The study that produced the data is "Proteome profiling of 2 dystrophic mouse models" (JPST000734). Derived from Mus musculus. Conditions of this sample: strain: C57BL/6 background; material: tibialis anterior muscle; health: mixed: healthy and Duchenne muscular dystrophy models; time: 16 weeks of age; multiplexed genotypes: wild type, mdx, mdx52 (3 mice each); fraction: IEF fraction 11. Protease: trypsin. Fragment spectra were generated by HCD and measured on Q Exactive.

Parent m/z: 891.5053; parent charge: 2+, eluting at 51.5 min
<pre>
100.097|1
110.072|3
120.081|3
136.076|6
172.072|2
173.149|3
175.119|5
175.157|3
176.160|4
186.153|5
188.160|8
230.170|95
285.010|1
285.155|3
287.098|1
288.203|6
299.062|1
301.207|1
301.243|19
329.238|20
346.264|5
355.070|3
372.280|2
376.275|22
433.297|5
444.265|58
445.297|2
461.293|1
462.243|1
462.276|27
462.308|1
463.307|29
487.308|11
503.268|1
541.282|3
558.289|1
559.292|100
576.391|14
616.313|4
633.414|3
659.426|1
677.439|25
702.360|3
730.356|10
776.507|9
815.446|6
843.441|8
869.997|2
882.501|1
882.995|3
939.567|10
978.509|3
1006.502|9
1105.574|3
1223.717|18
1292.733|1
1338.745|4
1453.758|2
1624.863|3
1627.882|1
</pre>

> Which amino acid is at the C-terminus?
Residue: lysine (K).

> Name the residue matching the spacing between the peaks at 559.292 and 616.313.
Here the gap is 57.021, a match for glycine (G) with its residue mass of 57.021.

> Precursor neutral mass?
1780.996 Da, obtained as 2 × (m/z − 1.00728).

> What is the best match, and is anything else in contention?
  [TMT6plex]-VDN[Deamidated]GNIYVTLSK[TMT6plex] [confident, 99%]

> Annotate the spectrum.
136.08 Imm-Y, 172.07 GN internal, 230.17 intact tag, 285.16 GNI internal, 287.10 N[Deamidated]GN internal, 301.24 a1, 329.24 b1, 376.28 y1, 444.27 b2, 445.30 y2-H2O, 463.31 y2, 541.28 b3-H2O, 559.29 b3, 576.39 y3, 616.31 b4, 659.43 y4-H2O, 677.44 y4, 702.36 a5, 730.36 b5, 776.51 y5, 815.45 a6, 843.44 b6, 882.50 prec-H2O++, 883.00 prec-NH3++, 939.57 y6, 978.51 a7, 1006.50 b7, 1105.57 b8, 1223.72 y9, 1338.75 y10

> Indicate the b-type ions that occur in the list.
b1, b2, b3, b4, b5, b6, b7 and b8.